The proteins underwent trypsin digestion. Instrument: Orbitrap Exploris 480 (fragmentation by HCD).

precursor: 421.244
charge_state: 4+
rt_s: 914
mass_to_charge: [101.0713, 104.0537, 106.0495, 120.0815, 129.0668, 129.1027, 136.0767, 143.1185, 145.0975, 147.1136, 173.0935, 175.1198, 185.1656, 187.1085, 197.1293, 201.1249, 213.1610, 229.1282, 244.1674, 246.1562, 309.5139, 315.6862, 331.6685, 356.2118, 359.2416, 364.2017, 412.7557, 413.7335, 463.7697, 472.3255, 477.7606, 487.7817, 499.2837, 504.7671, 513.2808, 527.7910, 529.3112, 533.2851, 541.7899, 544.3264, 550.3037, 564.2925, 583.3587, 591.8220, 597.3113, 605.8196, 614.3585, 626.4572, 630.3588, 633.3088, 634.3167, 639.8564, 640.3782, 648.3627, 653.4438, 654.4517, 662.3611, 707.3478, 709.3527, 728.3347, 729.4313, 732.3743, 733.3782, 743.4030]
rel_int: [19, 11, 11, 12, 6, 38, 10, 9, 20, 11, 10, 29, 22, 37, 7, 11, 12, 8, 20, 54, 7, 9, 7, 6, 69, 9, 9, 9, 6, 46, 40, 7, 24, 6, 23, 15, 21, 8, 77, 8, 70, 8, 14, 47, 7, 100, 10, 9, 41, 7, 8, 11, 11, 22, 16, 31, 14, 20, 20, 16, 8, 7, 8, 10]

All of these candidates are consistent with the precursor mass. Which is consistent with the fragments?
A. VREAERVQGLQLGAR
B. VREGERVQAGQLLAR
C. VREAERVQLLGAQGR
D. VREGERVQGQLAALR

B, i.e. VREGERVQAGQLLAR. Matching the b and y ions to the spectrum gives 4 for A, 10 for B, 1 for C and 6 for D.

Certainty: high
Peak labels: y1 at 175.1198, y2 at 246.1562, y3 at 359.2416, y4 at 472.3255, b7 2+ at 413.7335, b8 2+ at 477.7606, b9 2+ at 513.2808, b10 2+ at 541.7899, b11 2+ at 605.8196, b12 2+ at 662.3611, y2-NH3 at 229.1282, y5-NH3 at 583.3587, y6-NH3 at 640.3782, y7-NH3 2+ at 356.2118, b9-NH3 2+ at 504.7671, b11-NH3 2+ at 597.3113, int AG at 129.0668, immonium Q at 101.0713